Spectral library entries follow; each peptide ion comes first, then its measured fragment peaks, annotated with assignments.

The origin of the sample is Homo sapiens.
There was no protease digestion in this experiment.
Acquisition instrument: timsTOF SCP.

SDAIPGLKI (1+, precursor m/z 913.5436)
228.105 3
244.179 5
260.194 9 y2
267.188 4
268.168 3 int(IPG)
274.106 3 b3
276.701 2
300.120 3
359.194 4 a4
371.164 4
375.214 4
378.250 2
386.173 6
387.191 16 b4
396.262 8 int(PGLK)
398.274 5
411.206 5
428.234 4
429.224 2
431.197 5
434.205 4
439.198 4
445.215 4
450.245 2
453.286 6
455.260 4
457.262 2
463.240 2
484.246 7 b5
485.291 3
491.336 3
495.284 17
509.345 4
511.304 2
516.503 2
517.262 3
524.262 5
527.361 100 y5
537.216 3
541.259 4 b6
542.281 2
554.314 5
558.256 4
565.368 5
626.356 6 a7
630.342 3
640.444 9 y6
653.302 7
654.350 2 b7
670.355 3
682.368 3
694.468 6
698.362 4
711.419 8
713.326 6
741.459 4
795.477 4
834.523 5
856.450 9
870.443 4
884.475 7
887.525 16
895.582 13
915.454 5
Estimated probability: 0.98

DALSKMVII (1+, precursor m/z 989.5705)
216.136 5 int(SK)
272.164 3 a3
274.103 3
300.100 3
300.158 10 b3
311.213 3
325.181 3
328.196 3
329.166 10
342.171 5
359.209 11 int(KMV)
369.180 13 b4-H2O
376.227 3
382.246 6
387.191 26 b4
400.251 5 int(ALSK)
403.200 2
417.290 3
418.189 3
428.231 5
446.244 12 int(SKMV)
455.310 3
457.298 2
460.260 7 int(LSKM)
472.296 15 int(KMVI)
496.263 3
497.272 11 b5-H2O
499.296 4
515.280 23 b5
530.259 3
531.302 8
541.320 11
559.326 31
570.328 6
596.348 3
603.204 2
603.387 3 y5
610.280 3
614.348 18
617.295 6
618.339 13
622.343 3
628.313 48 b6-H2O
634.318 3
639.393 3
644.425 3
646.322 100 b6
666.412 2
669.399 3
672.385 4
690.417 6 y6
700.372 3
715.387 4
717.406 23 a7
727.384 18 b7-H2O
731.413 3
743.447 4
745.391 97 b7
759.411 4
830.487 7 a8
839.524 3
840.452 4 b8-H2O
858.479 20 b8
971.561 4 precursor-H2O
Estimated probability: 0.99

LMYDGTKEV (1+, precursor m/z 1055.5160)
319.179 14
375.234 18 y3
410.140 13 int(MYD)
416.218 16 int(GTKE)
421.219 15
458.261 17 y4-H2O
461.136 11
468.163 17
470.251 30
476.275 27 y4
515.278 26 y5-H2O
518.232 13
523.207 19 b4
529.247 20
533.299 59 y5
543.249 22
549.310 13
550.248 13
561.229 22
567.185 15
580.241 15 b5
582.250 11
607.246 14
611.286 34
636.285 27
638.365 20
643.291 13
648.334 32 y6
653.298 16
658.281 13
663.272 40 b6-H2O
666.315 23
670.371 18
715.290 23
726.306 16
750.346 23
752.324 12
755.293 15
775.365 14
792.373 14 b7-NH3
794.373 15 y7-NH3
809.389 28 b7
811.388 32 y7
812.392 61
824.383 14
860.428 16
879.421 15
909.438 32
920.419 31 b8-H2O
928.311 14
936.432 13
938.426 100 b8
941.438 22
952.397 21
954.433 13
969.303 15
994.265 17
1009.510 12
1020.495 15
1027.539 24
1028.491 76
1037.511 29 precursor-H2O
1040.219 15
1058.618 27
Estimated probability: 0.99

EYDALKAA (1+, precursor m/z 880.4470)
242.187 2 int(LK)
247.107 3
275.107 4
289.188 19 y3
293.119 4
300.160 2 int(DAL)
314.175 3
350.135 4 int(YDA)
362.138 2
366.242 2
385.256 1
390.132 16
402.274 16 y4
406.198 2
408.142 21 b3
417.219 2
428.253 3 int(DALK)
429.204 9
431.216 1
433.168 8
435.224 1
451.181 5 a4
461.169 26 b4-H2O
473.203 1
473.309 16 y5
476.204 5
479.180 75 b4
491.216 4
500.246 1
502.240 1
512.248 1
521.224 2
528.246 4
546.260 4
547.239 5
564.268 36 a5
569.260 2
571.311 2 y6-NH3
574.251 5 b5-H2O
588.337 15 y6
591.319 2
592.261 87 b5
622.309 3
663.352 2
695.374 2
702.340 4
720.357 34 b6
751.402 2 y7
752.403 4
763.398 8 a7
773.389 15 b7-H2O
781.367 1
791.397 100 b7
801.462 1
806.389 1
809.407 5
823.385 1
834.422 1
836.427 1
844.398 3
852.431 1
862.435 54 precursor-H2O
863.362 4
882.151 3
Estimated probability: 0.99